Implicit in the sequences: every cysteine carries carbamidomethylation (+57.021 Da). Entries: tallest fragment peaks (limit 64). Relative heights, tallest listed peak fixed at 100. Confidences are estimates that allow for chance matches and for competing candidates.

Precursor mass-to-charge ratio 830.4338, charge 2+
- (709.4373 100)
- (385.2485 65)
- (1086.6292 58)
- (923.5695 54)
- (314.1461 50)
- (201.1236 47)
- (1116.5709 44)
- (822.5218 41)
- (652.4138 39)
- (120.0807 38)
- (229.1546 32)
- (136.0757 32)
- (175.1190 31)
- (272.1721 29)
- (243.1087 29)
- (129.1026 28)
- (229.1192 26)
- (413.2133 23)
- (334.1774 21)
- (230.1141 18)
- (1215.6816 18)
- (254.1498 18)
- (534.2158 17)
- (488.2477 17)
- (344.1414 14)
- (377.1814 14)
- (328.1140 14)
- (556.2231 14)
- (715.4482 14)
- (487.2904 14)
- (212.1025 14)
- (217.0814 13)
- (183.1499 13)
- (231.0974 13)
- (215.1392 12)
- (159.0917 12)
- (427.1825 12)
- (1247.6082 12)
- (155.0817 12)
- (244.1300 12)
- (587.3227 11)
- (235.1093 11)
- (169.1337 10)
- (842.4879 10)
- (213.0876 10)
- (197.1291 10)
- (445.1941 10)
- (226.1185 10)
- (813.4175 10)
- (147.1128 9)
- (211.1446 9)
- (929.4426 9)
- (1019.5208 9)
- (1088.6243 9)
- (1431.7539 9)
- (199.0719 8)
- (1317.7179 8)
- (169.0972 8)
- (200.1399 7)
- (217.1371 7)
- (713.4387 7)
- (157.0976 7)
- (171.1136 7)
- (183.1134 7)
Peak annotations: 175.1190 = y1 +R, 272.1721 = y2 +P, 652.4138 = y6, 709.4373 = y7 +G, 822.5218 = y8 +L, 923.5695 = y9 +T, 1086.6292 = y10 +Y, 1215.6816 = y11 +E, 1431.7539 = y13 +DT, 229.1192 = b2 +DL, 344.1414 = b3 +D, 445.1941 = b4 +T, 427.1825 = b4-H2O, 556.2231 = b5-H2O, 201.1236 = a2, 155.0817 = GP internal, 171.1136 = LG internal, 183.1499 = LP-CO internal, 197.1291 = TL-H2O internal, 199.0719 = DT-H2O internal, 211.1446 = LP internal, 212.1025 = GPG internal, 213.0876 = TE-H2O internal, 215.1392 = TL internal, 217.0814 = DT internal, 231.0974 = TE internal, 136.0757 = Y immonium
Candidate: DLDTEYTLGPGILPR
Posterior probability: 0.99
Close rivals: none
Calculated monoisotopic mass: 1658.8516 Da; Precursor mass error: +0.9 ppm; Share of listed intensity explained: 51%; Bond coverage: 10 of 14; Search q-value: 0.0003; Neutral mass: 1658.853 Da

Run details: The sample originates from Sporothrix sp. Proteins were subjected to digestion with trypsin. Spectra were acquired by HCD fragmentation; the instrument was Orbitrap Exploris 480.